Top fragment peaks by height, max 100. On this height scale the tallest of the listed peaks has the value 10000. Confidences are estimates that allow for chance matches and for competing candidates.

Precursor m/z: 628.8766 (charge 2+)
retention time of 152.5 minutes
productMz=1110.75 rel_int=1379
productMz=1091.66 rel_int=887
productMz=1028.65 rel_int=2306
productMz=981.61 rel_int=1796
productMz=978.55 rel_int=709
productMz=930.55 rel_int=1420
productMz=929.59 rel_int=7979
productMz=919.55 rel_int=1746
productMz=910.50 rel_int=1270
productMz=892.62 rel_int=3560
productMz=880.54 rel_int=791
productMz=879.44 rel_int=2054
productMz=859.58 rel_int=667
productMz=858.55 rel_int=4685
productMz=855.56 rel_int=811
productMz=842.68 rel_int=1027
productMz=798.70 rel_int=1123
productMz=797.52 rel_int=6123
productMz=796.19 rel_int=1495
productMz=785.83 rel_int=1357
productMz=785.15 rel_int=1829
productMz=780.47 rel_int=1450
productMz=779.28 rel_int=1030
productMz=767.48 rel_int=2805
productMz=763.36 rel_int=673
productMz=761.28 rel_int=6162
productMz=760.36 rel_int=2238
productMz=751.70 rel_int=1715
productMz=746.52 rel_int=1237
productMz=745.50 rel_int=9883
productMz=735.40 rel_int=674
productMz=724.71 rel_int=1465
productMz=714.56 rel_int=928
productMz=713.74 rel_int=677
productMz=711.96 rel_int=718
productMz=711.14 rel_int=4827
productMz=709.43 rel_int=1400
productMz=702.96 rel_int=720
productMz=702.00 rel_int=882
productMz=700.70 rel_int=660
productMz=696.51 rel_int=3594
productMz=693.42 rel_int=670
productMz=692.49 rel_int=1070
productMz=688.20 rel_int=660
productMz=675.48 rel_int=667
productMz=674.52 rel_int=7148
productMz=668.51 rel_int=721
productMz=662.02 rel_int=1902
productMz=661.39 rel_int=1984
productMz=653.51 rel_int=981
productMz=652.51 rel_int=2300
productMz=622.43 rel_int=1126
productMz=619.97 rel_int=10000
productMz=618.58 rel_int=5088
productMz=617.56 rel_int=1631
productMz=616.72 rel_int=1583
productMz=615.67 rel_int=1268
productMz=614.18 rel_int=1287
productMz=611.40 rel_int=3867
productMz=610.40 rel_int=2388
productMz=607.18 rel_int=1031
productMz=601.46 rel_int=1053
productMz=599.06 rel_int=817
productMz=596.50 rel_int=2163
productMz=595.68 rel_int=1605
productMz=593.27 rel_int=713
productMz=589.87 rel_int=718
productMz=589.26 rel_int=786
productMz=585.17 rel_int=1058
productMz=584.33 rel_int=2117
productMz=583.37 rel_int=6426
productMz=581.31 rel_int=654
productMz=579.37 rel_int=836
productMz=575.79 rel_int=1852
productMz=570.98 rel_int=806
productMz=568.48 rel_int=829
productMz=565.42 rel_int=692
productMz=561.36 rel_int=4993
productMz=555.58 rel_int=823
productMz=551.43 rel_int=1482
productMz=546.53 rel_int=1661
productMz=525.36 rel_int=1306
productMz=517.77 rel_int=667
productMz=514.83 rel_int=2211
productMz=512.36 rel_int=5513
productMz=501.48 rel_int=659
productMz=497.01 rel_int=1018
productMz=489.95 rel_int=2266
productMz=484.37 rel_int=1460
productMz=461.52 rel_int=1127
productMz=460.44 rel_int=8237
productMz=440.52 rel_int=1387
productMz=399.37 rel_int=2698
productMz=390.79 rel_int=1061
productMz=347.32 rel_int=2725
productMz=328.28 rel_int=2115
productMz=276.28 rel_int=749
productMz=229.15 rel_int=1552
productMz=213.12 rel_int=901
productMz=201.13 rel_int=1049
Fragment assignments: 201.13 is a2; 229.15 is b2; 276.28 is y2; 328.28 is b3; 347.32 is y3; 399.37 is b4; 460.44 is y4; 461.52 is y4 13C; 484.37 is a5; 512.36 is b5; 514.83 is y10^2; 561.36 is y5; 565.42 is b6-H2O; 583.37 is b6; 584.33 is b6 13C; 619.97 is precursor-H2O^2; 668.51 is a7; 674.52 is y6; 675.48 is y6 13C; 696.51 is b7; 745.50 is y7; 746.52 is y7 13C; 797.52 is b8; 798.70 is b8 13C; 858.55 is y8; 859.58 is y8 13C; 892.62 is b9-H2O; 929.59 is y9; 930.55 is y9 13C; 981.61 is b10; 1028.65 is y10; 1110.75 is b11
Candidate sequences:
- DLVALAITLAEK (99%)
Mods: none
Formula: C57H101N13O18
Monoisotopic mass: 1255.7388 Da
Mass error: -0.1 ppm
Matched intensity: 52%
Bonds covered: 10 of 11

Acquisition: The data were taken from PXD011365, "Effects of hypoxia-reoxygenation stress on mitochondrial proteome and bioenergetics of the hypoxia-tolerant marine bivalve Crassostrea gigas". The sample was prepared from Magallana gigas. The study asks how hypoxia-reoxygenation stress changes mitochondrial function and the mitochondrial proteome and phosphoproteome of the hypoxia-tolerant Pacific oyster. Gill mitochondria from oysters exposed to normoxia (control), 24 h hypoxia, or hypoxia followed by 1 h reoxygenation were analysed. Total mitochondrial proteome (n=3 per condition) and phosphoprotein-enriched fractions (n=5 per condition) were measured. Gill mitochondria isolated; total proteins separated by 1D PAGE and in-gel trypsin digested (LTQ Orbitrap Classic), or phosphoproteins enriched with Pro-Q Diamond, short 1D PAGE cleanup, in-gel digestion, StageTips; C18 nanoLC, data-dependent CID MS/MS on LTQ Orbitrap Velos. Conditions of this sample: material: gill mitochondria; extract: phosphoprotein-enriched mitochondrial proteins. Digest: trypsin. Frag. method: CID. Expect fragment mass errors of up to 0.5 m/z.